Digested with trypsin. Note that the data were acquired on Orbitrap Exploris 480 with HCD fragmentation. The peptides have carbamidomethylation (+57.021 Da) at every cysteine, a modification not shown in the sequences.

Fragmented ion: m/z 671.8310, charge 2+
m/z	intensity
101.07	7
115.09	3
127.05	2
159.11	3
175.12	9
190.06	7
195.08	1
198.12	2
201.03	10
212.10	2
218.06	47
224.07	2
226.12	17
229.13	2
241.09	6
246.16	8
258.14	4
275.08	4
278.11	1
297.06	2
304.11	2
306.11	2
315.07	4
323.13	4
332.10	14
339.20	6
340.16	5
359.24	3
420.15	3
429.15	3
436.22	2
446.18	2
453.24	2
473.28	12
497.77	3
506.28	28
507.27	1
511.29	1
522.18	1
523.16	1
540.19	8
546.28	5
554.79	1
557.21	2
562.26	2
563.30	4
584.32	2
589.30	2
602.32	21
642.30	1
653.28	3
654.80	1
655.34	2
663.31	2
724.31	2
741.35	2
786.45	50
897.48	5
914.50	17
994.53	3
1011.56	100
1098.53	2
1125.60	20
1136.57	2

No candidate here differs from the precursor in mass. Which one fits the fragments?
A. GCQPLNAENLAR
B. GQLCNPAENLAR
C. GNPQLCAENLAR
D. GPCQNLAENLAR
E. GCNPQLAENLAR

Final answer: E, GCNPQLAENLAR. Matched b and y ion counts: 8 for A, 5 for B, 5 for C, 7 for D and 15 for E.

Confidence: high
Fragment annotation:
* 175.12 = y(1)
* 246.16 = y(2)
* 359.24 = y(3)
* 473.28 = y(4)
* 602.32 = y(5)
* 786.45 = y(7)
* 914.50 = y(8)
* 1011.56 = y(9)
* 506.28 = y(9)^2+
* 1125.60 = y(10)
* 563.30 = y(10)^2+
* 218.06 = b(2)
* 332.10 = b(3)
* 429.15 = b(4)
* 557.21 = b(5)
* 229.13 = y(2)-17
* 584.32 = y(5)-18
* 655.34 = y(6)-18
* 897.48 = y(8)-17
* 994.53 = y(9)-17
* 497.77 = y(9)-17^2+
* 554.79 = y(10)-17^2+
* 315.07 = b(3)-17
* 540.19 = b(5)-17
* 724.31 = b(7)-17
* 190.06 = a(2)
* 304.11 = a(3)
* 663.31 = precursor-17^2+
* 198.12 = PQ-28 internal
* 212.10 = NP internal
* 226.12 = PQ internal
* 275.08 = CN internal
* 339.20 = PQL internal
* 340.16 = NPQ internal
* 453.24 = NPQL internal
* 101.07 = immonium Q